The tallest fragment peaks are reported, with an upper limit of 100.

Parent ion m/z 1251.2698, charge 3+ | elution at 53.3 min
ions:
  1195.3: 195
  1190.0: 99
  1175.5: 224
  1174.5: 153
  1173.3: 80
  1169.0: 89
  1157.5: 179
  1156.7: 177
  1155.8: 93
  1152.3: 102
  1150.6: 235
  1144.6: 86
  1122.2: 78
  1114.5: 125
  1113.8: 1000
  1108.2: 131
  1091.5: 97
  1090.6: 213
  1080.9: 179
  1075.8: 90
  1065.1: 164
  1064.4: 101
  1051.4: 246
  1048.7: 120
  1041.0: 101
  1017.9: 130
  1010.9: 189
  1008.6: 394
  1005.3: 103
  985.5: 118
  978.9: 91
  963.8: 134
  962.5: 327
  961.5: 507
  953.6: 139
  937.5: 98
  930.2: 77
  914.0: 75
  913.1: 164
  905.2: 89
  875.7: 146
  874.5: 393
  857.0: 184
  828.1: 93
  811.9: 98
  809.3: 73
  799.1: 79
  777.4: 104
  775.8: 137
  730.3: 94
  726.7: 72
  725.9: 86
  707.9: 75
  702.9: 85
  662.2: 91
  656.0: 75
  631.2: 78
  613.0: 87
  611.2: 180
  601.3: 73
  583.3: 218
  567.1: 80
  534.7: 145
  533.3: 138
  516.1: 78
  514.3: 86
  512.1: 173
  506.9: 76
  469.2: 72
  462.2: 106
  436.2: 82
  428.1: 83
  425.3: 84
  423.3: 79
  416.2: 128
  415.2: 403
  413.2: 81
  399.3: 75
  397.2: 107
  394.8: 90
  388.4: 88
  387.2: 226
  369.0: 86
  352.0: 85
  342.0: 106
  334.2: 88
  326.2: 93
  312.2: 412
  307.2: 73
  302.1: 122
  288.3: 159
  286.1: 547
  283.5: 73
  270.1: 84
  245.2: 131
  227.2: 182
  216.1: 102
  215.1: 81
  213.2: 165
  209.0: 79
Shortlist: {"LGDEPVDTYSLESWREHIGYVSQESPLMSGTIR": 0.90}
Modifications: none | Chemical formula: C164H251N43O56S | Theoretical neutral mass: 3750.7836 Da | Precursor error: +1.1 ppm | Protein match: Multidrug resistance ABC transporter ATP-binding/permease protein BmrA (bmrA, O06967) | Protein positions: 400-432 | Species: Bacillus subtilis | Neutral mass: 3750.788 Da
Labelled peaks: 286.1 [b3]; 961.5 [y9]; 415.2 [b4]; 874.5 [y8]; 962.5 [y9 M+1]; 1090.6 [y10]; 611.2 [b6]; 1080.9 [y19 2+ or y28 3+]; 288.3 [y2]; 1174.5 [b20 2+]; 533.3 [y5]; 416.2 [b4 M+1]; 397.2 [b4-H2O]; 777.4 [y7]; 1064.4 [b18 2+]; 1091.5 [y10 M+1]; 516.1 [y5-NH3]; 809.3 [b8-H2O]

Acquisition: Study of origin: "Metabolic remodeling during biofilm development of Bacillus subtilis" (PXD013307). The sample was sourced from Bacillus subtilis subsp. subtilis NCIB 3610 = ATCC 6051 = DSM 10. Sample details: strain: NCIB 3610; material: pellicle biofilm cells; time: 32 h. Cleaved with trypsin. The experiment used HCD for fragmentation. MS2 resolution: low (0.5 m/z tolerance).